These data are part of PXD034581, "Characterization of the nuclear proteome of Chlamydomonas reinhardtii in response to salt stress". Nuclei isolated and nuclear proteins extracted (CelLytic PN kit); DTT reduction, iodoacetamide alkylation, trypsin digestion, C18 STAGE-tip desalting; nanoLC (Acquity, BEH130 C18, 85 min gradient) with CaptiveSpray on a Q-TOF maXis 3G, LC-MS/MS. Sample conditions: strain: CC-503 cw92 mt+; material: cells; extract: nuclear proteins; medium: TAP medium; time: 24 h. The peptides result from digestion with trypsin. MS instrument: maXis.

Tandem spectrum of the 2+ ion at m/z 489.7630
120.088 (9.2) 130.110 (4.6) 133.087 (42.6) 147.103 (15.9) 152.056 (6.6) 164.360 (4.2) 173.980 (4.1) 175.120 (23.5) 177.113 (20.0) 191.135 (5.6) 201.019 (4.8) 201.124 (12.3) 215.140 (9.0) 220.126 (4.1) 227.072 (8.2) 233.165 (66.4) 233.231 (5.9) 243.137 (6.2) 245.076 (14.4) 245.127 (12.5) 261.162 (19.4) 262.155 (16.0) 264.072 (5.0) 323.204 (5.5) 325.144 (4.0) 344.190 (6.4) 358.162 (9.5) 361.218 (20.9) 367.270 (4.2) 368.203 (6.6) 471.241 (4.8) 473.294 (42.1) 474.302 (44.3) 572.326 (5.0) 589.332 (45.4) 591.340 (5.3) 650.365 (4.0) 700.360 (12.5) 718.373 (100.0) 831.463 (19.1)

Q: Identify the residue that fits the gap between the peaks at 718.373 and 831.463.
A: With a residue mass of 113.084, leucine or isoleucine (L/I) matches the gap of 113.090.

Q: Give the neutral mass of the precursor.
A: A neutral mass of 977.511 Da follows from (m/z − 1.00728) × 2.

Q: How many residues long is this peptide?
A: 8 residues.

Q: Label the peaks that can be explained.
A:
mz,ion
175.120,y(1)+
262.155,y(2)+
361.218,y(3)+
474.302,y(4)+
589.332,y(5)+
718.373,y(6)+
831.463,y(7)+
261.162,b(2)+
245.127,y(2)-NH3+
344.190,y(3)-NH3+
700.360,y(6)-H2O+
233.165,a(2)+
215.140,int(LE-CO)
243.137,int(LE)
245.076,int(ED)
358.162,int(LED)

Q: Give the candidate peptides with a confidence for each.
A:
  FLEDLVSR (prob. 99%)

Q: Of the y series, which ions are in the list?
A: y1, y2, y3, y4, y5, y6 and y7.

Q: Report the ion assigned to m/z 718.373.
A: The peak at m/z 718.373 belongs to y(6)+, i.e. the last 6 residues (EDLVSR), charge 1+.

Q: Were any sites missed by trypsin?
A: Count: 0.